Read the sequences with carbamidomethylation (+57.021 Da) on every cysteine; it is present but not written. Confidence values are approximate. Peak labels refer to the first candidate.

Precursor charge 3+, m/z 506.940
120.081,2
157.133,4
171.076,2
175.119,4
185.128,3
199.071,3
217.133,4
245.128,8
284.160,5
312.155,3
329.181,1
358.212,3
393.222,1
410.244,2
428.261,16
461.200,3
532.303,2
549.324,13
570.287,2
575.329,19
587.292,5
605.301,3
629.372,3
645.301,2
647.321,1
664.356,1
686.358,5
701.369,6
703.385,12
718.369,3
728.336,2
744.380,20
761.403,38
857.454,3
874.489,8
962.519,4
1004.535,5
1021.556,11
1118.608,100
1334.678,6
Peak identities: 175.119 is y1, 549.324 is y4, 664.356 is y5, 761.403 is y6, 874.489 is y7, 1021.556 is y8, 1118.608 is y9, 1334.678 is y11, 185.128 is b2, 532.303 is y4-NH3, 647.321 is y5-NH3, 744.380 is y6-NH3, 857.454 is y7-NH3, 1004.535 is y8-NH3, 157.133 is a2, 217.133 is internal-PF-CO, 245.128 is internal-PF, 358.212 is internal-PFL, 461.200 is internal-TDPF, 570.287 is internal-PFLPD, 587.292 is internal-PDAFR, 120.081 is immonium F
Suggested sequence: LATDPFLPDAFRR, probability 99%
Molecular formula: C70H107N19O19
Matched intensity: 73%
Bonds covered: 8 of 12
Species: Chlamydomonas reinhardtii
Measured neutral mass: 1517.798 Da
Order taken from the database: L1-A2, T3-D4, A10-R12

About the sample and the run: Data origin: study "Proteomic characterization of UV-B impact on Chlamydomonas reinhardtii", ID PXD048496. Taxonomy: Chlamydomonas reinhardtii. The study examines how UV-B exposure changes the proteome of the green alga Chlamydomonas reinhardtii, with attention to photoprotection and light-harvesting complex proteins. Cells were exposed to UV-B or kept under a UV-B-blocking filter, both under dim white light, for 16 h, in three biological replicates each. For digestion, trypsin was used. The instrument in this experiment was Q Exactive HF.